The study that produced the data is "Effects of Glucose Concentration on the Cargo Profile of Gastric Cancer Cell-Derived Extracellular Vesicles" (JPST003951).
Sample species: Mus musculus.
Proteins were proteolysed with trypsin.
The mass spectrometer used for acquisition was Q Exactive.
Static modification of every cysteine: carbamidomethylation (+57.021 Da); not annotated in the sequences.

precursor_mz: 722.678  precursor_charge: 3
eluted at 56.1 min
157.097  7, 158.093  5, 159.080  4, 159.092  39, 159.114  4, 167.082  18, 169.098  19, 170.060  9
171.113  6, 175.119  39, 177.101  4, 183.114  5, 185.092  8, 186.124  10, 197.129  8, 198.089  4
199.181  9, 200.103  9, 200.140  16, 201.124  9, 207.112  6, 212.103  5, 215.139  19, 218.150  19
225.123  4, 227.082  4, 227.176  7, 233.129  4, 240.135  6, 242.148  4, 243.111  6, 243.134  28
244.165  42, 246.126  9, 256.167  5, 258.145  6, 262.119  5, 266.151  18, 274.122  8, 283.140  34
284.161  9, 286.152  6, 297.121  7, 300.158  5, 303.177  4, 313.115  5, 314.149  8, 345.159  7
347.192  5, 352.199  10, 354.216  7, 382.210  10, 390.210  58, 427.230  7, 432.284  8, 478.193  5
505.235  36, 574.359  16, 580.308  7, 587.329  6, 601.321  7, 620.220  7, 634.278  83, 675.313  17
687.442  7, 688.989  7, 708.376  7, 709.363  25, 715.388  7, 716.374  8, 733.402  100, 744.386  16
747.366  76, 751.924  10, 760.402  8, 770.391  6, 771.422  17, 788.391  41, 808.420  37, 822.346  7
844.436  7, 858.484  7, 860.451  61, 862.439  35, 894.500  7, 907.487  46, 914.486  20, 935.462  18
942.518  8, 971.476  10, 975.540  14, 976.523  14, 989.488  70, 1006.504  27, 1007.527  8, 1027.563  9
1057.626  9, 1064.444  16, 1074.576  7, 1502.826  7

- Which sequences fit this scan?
  ASDGFCIAQNIELIEDSQR - 99%

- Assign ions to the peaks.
  175.119 (y1) | 303.177 (y2) | 390.210 (y3) | 505.235 (y4) | 634.278 (y5) | 747.366 (y6) | 860.451 (y7) | 989.488 (y8) | 478.193 (b5) | 822.346 (b8) | 1064.444 (b10) | 158.093 (y1-NH3) | 286.152 (y2-NH3) | 971.476 (y8-H2O) | 313.115 (b4-H2O) | 620.220 (b6-H2O) | 345.159 (internal-CIA) | 427.230 (internal-IAQN)
Likely co-fragmented peptide: KLGESCIFAPANVTSEKEIQAALTLAK (4+, m/z 723.14): 218.150 (y2) | 432.284 (y4) | 675.313 (b6) | 687.442 (y7) | 935.462 (b8) | 1006.504 (b9) | 1057.626 (y10)